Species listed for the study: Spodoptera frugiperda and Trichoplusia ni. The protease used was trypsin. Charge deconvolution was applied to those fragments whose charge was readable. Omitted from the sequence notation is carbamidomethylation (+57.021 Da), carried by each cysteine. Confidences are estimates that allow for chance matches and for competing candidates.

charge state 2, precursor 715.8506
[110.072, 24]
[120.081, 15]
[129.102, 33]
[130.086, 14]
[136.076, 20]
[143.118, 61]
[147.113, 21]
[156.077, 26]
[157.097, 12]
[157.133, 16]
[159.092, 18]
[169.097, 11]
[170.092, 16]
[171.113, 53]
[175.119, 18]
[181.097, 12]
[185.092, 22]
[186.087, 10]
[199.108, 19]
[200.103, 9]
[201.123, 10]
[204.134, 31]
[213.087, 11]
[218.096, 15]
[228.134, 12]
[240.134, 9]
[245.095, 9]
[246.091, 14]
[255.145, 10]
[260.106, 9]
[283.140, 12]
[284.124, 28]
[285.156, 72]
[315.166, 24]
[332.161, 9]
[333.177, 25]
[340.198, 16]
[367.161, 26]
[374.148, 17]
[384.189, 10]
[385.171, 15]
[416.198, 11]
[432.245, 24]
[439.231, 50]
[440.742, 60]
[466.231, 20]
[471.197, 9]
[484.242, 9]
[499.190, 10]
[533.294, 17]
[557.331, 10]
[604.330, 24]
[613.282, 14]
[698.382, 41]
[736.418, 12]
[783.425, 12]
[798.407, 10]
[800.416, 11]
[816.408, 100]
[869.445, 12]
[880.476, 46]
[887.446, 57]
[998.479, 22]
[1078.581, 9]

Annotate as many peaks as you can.
129.102	y1-H2O
130.086	y1-NH3
143.118	a2
147.113	y1
169.097	AP internal
171.113	b2
185.092	PD-CO internal
200.103	QA internal
201.123	TV internal
204.134	y2
213.087	PD internal
218.096	NM-CO internal
228.134	LN internal
246.091	NM internal
260.106	MQ internal
284.124	APD internal
285.156	b3
315.166	y3-H2O
333.177	y3
374.148	NMQ internal
385.171	PDAT internal
416.198	b4
432.245	y4
484.242	PDATV internal
533.294	y5
604.330	y6
613.282	PDATVE internal
798.407	y8-H2O
816.408	y8
887.446	y9
998.479	y10-NH3

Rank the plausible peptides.
- GLNMQAPDATVEGK: confident